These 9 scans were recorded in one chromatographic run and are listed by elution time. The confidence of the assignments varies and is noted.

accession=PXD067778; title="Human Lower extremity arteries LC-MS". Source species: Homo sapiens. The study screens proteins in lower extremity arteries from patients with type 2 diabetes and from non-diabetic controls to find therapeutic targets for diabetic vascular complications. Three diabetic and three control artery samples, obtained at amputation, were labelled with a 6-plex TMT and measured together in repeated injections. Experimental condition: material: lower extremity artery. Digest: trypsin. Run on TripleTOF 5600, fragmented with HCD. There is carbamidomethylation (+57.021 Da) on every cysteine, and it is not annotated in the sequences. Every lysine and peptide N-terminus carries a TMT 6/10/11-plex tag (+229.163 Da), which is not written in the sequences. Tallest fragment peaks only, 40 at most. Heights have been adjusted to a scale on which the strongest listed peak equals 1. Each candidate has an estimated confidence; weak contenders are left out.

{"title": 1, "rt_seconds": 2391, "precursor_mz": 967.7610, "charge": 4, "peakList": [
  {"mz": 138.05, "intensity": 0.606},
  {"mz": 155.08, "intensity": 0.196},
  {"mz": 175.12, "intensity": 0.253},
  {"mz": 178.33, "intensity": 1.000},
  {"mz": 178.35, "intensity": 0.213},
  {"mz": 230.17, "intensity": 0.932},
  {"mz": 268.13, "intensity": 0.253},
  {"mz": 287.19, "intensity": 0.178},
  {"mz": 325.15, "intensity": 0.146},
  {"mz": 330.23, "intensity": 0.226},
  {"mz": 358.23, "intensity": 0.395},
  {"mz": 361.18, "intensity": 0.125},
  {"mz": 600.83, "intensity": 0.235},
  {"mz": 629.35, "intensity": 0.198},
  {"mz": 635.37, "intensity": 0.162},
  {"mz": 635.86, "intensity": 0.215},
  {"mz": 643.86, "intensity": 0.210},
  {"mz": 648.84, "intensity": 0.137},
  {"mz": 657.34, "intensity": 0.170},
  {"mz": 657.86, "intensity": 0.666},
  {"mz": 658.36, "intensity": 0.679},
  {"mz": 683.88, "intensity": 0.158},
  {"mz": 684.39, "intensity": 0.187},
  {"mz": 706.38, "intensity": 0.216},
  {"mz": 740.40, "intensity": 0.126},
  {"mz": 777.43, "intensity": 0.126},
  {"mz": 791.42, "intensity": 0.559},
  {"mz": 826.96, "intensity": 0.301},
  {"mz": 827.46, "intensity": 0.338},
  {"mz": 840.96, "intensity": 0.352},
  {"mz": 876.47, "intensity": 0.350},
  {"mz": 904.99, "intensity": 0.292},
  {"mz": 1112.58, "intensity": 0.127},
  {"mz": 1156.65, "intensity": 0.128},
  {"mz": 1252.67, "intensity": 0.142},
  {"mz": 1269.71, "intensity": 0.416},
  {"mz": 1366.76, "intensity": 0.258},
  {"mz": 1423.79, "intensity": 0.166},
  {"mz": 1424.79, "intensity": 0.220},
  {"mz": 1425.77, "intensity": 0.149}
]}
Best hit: GAP(+15.99)GEKGEGGPP(+15.99)GVAGPP(+15.99)GGSGPAGPP(+15.99)GPQGVKGER (0.35) / none of these (0.65)
Measured neutral mass: 3867.015 Da
Ion assignments: 230.17 [tag ion], 658.36 [b10++ M+1], 657.86 [b10++], 791.42 [b13++], 1269.71 [y10+], 358.23 [b2+], 840.96 [b14++], 876.47 [b15++], 904.99 [b16++], 1366.76 [y11+], 175.12 [y1+], 268.13 [internal-GPP(+15.99)], 600.83 [b8++], 330.23 [a2+], 1424.79 [y12+ M+1], 706.38 [b11++], 629.35 [b9++], 155.08 [internal-GP], 684.39 [y11++ M+1], 287.19 [b1+], 657.34 [b5+], 1423.79 [y12+], 635.37 [y10++], 683.88 [y11++], 325.15 [internal-GGPP(+15.99)], 1252.67 [y10-NH3+], 648.84 [b10-H2O++], 361.18 [y3+]

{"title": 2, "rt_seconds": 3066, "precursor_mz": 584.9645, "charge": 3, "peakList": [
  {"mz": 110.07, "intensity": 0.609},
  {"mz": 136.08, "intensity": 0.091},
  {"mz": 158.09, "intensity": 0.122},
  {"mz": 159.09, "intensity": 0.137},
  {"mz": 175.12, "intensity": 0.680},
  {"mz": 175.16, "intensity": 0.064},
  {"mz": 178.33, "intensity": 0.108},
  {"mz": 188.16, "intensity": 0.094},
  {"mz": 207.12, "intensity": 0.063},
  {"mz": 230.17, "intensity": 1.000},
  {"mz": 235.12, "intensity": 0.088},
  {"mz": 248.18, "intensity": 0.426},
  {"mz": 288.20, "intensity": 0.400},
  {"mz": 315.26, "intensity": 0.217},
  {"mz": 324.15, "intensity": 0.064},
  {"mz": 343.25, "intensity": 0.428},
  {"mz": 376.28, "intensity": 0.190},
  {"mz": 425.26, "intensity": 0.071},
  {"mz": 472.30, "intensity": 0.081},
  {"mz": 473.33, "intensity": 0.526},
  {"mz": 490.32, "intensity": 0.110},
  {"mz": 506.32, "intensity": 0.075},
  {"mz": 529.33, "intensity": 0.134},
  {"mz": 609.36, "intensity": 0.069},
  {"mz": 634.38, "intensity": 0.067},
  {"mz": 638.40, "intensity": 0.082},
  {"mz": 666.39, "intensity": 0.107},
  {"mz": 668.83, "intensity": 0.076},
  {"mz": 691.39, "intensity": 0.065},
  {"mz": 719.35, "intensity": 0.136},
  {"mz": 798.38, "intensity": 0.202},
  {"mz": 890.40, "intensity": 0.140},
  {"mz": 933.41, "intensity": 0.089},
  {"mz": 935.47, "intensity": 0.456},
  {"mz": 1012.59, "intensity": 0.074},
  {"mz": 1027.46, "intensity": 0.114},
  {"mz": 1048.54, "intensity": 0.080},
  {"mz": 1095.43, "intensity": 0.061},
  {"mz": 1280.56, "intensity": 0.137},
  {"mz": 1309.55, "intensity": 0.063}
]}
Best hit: IWHHSFYNELR plus a sodium ion in place of a proton (+21.982 Da), site not determined (0.90)
Measured neutral mass: 1751.872 Da
Ion assignments: 230.17 [tag ion], 175.12 [y1+], 110.07 [imm H], 343.25 [b1+], 288.20 [y2+], 315.26 [a1+], 159.09 [imm W], 529.33 [b2+], 158.09 [y1-NH3+], 666.39 [b3+], 136.08 [imm Y], 933.41 [y7-NH3+], 638.40 [a3+]

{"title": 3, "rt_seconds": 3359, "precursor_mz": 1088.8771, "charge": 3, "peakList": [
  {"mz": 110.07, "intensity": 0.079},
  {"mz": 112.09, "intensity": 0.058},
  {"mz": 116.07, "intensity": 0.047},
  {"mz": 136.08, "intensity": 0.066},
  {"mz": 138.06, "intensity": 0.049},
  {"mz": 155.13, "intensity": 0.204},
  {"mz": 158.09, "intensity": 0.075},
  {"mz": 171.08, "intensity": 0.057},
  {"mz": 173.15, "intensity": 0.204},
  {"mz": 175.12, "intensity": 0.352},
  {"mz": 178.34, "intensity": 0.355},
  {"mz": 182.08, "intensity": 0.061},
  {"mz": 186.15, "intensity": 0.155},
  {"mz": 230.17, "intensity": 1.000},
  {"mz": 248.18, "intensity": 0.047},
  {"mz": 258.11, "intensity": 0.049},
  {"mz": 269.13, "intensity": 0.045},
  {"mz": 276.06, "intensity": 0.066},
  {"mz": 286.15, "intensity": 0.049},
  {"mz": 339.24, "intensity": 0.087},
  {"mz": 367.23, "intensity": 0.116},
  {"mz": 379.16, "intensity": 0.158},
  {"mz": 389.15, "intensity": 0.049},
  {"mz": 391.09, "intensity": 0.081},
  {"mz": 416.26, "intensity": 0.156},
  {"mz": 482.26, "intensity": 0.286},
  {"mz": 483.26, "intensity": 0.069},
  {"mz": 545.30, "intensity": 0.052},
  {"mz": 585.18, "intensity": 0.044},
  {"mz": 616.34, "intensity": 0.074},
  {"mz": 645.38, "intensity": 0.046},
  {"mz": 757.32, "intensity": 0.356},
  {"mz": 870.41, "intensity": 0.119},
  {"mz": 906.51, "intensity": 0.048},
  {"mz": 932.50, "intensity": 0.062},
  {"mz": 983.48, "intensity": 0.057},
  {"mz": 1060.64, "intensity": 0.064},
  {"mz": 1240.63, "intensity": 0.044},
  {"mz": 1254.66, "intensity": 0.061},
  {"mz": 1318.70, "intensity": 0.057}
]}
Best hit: HDCDLLREQYEEEQESKAELQR via the M+1 peak (0.85) / none of these (0.15)
Modified residues: only the fixed ones; Molecular formula: C131[13C]8H221N37[15N]2O49S; Explained intensity: 69%; Cleavages seen: 10 of 21; Measured neutral mass: 3263.609 Da (M+1 peak)
Ion assignments: 230.17 [tag ion], 757.32 [b4+], 175.12 [y1+], 482.26 [b2+], 379.16 [b4++], 416.26 [y3+], 870.41 [b5+], 367.23 [b1+], 339.24 [a1+], 391.09 [internal-DCD], 110.07 [imm H], 158.09 [y1-NH3+], 616.34 [y5+], 276.06 [internal-DC], 136.08 [imm Y], 1060.64 [y7+], 112.09 [imm R-NH3], 983.48 [b6+], 545.30 [y4+], 389.15 [internal-CDL], 258.11 [internal-EQ], 286.15 [y2-NH3+], 645.38 [internal-ESKA]

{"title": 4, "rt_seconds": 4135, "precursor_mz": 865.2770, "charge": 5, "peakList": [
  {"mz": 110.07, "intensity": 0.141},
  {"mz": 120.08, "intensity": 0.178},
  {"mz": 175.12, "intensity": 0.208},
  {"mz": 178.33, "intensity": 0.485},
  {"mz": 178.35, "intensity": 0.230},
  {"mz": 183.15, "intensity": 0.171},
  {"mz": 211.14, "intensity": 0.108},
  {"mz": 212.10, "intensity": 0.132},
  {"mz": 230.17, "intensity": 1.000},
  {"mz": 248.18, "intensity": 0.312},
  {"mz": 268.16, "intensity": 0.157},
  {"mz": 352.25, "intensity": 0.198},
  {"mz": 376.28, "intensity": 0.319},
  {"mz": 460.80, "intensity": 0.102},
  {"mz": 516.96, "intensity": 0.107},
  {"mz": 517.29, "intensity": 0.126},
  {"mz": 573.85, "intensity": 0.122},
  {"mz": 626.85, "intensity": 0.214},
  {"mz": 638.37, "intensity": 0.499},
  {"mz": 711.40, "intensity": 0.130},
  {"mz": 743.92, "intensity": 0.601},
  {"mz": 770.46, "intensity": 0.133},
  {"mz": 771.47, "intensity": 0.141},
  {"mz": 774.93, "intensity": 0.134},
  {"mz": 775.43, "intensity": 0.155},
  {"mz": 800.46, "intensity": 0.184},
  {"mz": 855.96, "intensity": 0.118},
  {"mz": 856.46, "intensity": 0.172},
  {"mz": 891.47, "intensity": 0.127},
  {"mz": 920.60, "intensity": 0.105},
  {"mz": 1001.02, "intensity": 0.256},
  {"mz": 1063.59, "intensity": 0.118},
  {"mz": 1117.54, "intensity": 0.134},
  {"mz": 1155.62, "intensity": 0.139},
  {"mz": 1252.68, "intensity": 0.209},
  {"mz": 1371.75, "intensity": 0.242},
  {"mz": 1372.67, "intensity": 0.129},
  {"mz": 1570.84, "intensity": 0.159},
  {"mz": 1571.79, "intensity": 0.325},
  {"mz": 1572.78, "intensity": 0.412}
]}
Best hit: VYKAPEEPNIQVNPLGIPVNSKEPEEVATCVGR via the M+1 peak (0.85) / none of these (0.15)
Modified residues: only the fixed ones; Molecular formula: C183[13C]12H317N46[15N]3O58S; Explained intensity: 38%; Cleavages seen: 8 of 32; Measured neutral mass: 4321.349 Da (M+1 peak)
Ion assignments: 230.17 [tag ion], 743.92 [b9++], 638.37 [b7++], 1001.02 [y16++], 175.12 [y1+], 800.46 [b10++], 268.16 [internal-PLG], 1117.54 [y10+], 573.85 [b6++], 920.60 [b4+], 460.80 [b4++]

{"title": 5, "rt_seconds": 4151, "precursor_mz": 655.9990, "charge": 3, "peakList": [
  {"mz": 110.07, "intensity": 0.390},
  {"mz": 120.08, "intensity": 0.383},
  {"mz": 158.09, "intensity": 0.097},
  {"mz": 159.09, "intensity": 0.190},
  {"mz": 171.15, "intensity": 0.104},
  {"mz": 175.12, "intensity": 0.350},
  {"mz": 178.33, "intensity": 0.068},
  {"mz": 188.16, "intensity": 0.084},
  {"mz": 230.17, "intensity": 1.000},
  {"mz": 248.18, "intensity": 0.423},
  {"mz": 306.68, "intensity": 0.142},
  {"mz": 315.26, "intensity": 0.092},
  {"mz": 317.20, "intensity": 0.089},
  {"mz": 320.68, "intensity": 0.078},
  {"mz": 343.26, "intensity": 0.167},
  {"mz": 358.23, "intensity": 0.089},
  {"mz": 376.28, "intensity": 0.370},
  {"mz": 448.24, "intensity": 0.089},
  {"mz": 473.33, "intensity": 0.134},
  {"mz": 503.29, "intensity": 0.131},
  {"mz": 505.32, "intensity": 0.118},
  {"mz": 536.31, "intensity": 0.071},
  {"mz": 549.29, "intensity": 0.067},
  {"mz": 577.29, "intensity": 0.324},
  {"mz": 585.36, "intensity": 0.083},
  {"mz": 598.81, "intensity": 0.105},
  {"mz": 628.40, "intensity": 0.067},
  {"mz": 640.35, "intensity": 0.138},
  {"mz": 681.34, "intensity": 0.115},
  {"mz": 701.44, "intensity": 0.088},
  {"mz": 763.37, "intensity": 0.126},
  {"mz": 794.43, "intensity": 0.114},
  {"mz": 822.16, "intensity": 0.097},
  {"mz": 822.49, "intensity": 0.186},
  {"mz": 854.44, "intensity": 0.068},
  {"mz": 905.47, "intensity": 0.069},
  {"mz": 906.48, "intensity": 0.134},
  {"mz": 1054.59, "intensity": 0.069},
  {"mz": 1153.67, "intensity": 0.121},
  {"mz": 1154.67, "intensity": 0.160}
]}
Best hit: SMEWFTVIEHYHR via the M+2 peak (0.80) / none of these (0.20)
Measured neutral mass: 1964.975 Da (M+2 peak)
Ion assignments: 230.17 [tag ion], 110.07 [imm H], 120.08 [imm F], 175.12 [y1+], 577.29 [b3+], 159.09 [imm W], 763.37 [b4+], 158.09 [y1-NH3+], 448.24 [b2+], 317.20 [b1+], 854.44 [y6+], 549.29 [a3+]

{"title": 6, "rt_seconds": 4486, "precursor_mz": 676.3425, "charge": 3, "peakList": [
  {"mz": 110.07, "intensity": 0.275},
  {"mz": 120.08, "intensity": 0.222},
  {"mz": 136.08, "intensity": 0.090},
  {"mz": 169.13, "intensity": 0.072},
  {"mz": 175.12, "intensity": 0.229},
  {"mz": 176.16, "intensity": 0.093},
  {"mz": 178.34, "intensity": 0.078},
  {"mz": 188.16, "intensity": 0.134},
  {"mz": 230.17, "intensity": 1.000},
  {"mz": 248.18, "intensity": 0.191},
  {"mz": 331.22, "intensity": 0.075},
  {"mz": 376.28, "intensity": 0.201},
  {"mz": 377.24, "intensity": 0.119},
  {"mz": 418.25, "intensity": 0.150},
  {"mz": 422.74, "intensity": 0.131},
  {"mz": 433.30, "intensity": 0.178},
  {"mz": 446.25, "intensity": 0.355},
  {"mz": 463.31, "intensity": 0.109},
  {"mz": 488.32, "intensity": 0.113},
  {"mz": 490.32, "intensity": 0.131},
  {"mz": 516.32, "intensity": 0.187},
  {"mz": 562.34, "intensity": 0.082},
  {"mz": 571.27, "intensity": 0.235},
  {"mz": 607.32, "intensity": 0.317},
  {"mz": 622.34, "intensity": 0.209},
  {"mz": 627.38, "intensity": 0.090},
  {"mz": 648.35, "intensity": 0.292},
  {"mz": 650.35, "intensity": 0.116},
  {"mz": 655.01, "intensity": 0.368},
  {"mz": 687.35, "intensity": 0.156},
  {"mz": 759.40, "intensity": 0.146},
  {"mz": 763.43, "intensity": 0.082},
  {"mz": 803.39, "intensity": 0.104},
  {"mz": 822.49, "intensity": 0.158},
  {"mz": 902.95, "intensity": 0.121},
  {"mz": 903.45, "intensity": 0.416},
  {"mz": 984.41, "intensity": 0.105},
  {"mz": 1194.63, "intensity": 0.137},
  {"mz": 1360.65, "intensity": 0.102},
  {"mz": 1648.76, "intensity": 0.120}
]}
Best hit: TDM(+15.99)FQTVDLFEGK plus a sodium ion in place of a proton (+21.982 Da), site not determined (0.90)
Measured neutral mass: 2026.006 Da
Ion assignments: 230.17 [tag ion], 655.01 [parent-CH4SO+++], 446.25 [b2+], 120.08 [imm F], 376.28 [y1+], 433.30 [y2+], 822.49 [y5+], 418.25 [a2+], 562.34 [y3+], 331.22 [b1+]

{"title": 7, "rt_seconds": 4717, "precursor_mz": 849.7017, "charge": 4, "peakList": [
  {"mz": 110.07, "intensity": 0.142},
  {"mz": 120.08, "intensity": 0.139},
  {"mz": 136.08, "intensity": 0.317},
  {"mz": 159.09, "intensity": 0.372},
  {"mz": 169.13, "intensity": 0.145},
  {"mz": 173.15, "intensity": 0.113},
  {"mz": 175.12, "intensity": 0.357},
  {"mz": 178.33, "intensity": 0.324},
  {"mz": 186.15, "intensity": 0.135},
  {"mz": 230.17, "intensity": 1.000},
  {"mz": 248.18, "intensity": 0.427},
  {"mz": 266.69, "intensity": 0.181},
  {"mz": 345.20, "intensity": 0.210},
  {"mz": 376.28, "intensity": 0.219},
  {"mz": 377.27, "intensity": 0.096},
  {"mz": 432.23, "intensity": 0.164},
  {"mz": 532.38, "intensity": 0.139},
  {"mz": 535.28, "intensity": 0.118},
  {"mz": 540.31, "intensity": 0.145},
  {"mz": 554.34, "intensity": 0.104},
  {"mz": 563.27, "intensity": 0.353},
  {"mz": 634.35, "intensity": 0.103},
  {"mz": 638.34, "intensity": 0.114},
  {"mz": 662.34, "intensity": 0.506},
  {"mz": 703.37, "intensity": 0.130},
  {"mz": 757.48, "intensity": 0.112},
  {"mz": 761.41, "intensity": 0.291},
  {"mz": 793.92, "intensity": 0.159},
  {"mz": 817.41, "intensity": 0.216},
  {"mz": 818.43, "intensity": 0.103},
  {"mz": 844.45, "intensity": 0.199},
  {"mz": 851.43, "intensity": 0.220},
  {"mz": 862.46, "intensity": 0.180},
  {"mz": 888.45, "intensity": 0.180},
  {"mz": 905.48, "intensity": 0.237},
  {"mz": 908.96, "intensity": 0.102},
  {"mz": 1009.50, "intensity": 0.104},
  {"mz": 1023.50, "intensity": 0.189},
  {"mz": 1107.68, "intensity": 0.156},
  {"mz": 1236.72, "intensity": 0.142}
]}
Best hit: DSMVVTWARPVDDGGTEIEGYILEKR via the M+1 peak (0.99)
Modified residues: only the fixed ones; Molecular formula: C144[13C]8H242N36[15N]2O47S; Explained intensity: 66%; Cleavages seen: 14 of 25; Measured neutral mass: 3394.778 Da (M+1 peak)
Ion assignments: 230.17 [tag ion], 662.34 [b4+], 159.09 [imm W], 175.12 [y1+], 563.27 [b3+], 136.08 [imm Y], 761.41 [b5+], 851.43 [b13++], 345.20 [b1+], 844.45 [b6-H2O+], 1023.50 [b17++], 266.69 [y2++], 862.46 [b6+], 432.23 [b2+], 793.92 [b12++], 1107.68 [y7+], 1236.72 [y8+], 532.38 [y2+], 535.28 [a3+], 638.34 [b9++], 757.48 [y4-NH3+], 554.34 [y7++], 634.35 [a4+]

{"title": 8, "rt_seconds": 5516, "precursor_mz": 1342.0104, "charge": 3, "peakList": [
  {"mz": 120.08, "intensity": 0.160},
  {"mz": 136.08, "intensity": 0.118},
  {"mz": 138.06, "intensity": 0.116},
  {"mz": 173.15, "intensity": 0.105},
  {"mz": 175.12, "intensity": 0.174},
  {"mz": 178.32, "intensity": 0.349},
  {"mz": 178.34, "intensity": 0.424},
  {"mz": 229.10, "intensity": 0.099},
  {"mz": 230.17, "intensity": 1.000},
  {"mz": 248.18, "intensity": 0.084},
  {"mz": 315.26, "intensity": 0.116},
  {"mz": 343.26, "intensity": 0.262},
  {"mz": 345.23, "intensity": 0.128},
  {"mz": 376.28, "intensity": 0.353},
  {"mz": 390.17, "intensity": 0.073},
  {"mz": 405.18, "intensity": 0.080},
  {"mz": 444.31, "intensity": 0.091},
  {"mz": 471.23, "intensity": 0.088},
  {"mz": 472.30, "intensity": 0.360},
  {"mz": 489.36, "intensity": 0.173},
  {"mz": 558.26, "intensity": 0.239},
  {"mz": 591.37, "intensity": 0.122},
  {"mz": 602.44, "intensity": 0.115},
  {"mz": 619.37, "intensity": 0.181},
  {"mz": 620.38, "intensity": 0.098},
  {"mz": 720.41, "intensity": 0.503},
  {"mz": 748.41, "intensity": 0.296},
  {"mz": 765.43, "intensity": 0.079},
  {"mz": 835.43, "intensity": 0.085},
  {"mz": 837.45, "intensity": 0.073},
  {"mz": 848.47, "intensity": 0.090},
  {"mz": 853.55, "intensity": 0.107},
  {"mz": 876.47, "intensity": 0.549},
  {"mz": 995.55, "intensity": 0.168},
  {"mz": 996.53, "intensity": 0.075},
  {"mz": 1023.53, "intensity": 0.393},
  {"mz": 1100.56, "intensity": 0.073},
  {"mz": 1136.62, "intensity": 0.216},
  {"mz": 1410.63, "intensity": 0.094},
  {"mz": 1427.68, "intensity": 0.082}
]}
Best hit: IEFEQFLPMMQAISNNKDQATYEDFVEGLR via the M+2 peak (0.85) / none of these (0.15)
Modified residues: only the fixed ones; Molecular formula: C174[13C]8H279N41[15N]2O55S2; Explained intensity: 65%; Cleavages seen: 12 of 29; Measured neutral mass: 4023.009 Da (M+2 peak)
Ion assignments: 230.17 [tag ion], 876.47 [b5+], 720.41 [y6+], 1023.53 [b6+], 472.30 [b2+], 748.41 [b4+], 343.26 [b1+], 1136.62 [b7+], 619.37 [b3+], 175.12 [y1+], 995.55 [a6+], 120.08 [imm F], 345.23 [y3+], 591.37 [a3+], 136.08 [imm Y], 315.26 [a1+], 229.10 [internal-PM], 444.31 [a2+], 835.43 [y7+], 1427.68 [y12+], 405.18 [internal-FEQ]

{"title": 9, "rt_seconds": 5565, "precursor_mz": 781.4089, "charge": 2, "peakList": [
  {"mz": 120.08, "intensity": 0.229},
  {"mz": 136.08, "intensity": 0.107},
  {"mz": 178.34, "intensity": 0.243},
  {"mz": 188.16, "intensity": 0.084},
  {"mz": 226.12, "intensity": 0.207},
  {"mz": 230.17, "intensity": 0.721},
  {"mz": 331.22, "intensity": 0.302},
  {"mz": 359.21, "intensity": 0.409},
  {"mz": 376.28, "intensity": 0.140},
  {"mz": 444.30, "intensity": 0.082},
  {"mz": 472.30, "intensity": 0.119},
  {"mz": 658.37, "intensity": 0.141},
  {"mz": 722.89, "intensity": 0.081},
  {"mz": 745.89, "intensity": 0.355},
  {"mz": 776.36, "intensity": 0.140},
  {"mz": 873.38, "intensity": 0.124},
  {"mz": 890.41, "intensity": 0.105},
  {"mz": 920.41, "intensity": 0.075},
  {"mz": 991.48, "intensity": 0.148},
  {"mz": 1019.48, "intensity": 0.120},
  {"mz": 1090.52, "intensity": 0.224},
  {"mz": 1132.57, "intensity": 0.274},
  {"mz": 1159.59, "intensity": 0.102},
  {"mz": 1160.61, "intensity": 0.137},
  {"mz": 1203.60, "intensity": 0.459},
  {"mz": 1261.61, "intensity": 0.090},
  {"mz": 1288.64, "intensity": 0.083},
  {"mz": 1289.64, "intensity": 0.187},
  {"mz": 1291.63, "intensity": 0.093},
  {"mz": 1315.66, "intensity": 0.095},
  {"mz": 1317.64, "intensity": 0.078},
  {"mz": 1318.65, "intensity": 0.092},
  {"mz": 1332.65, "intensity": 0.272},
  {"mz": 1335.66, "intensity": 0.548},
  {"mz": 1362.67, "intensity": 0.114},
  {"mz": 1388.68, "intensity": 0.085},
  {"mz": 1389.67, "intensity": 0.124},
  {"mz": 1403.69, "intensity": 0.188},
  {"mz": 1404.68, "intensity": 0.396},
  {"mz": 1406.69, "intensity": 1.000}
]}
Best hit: unknown
Measured neutral mass: 1560.803 Da